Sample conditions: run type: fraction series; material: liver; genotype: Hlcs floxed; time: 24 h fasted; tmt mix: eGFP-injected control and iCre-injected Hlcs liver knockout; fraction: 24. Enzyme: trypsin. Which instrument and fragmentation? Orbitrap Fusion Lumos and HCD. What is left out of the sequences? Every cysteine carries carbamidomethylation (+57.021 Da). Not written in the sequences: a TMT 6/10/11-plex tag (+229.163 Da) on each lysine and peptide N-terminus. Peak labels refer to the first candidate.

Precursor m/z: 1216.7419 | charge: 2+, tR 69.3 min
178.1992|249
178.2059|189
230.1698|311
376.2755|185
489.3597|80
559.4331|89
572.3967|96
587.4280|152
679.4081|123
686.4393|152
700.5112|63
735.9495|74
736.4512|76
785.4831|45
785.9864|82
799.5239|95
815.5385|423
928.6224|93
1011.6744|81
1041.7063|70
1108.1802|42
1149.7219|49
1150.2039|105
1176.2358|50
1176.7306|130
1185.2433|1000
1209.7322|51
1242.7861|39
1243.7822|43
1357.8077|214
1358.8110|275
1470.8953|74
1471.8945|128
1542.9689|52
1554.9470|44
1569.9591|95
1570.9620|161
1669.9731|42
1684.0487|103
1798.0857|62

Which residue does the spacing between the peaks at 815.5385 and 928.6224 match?
The difference is 113.0839, which corresponds to leucine or isoleucine (L/I), residue mass 113.0841.

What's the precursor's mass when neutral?
2431.469 Da, the result of (m/z minus 1.00728) times 2.

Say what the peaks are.
tag ion at 230.1698; y1 at 376.2755; y2 at 489.3597; a1 at 559.4331; y3-CH4SO at 572.3967; b1 at 587.4280; b8++ at 679.4081; y4-CH4SO at 686.4393; b2 at 700.5112; b9++ at 735.9495; b9++ 13C at 736.4512; b10++ at 785.4831; b10++ 13C at 785.9864; y5-CH4SO at 799.5239; b3 at 815.5385; b4 at 928.6224; y7-CH4SO at 1011.6744; b5 at 1041.7063; b7 at 1242.7861; b7 13C at 1243.7822; b8 at 1357.8077; b8 13C at 1358.8110; b9 at 1470.8953; b9 13C at 1471.8945; b10 at 1569.9591; b10 13C at 1570.9620

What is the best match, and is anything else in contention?
KLDILSNDLVINM[Oxidation]LK
Certainty: 0.99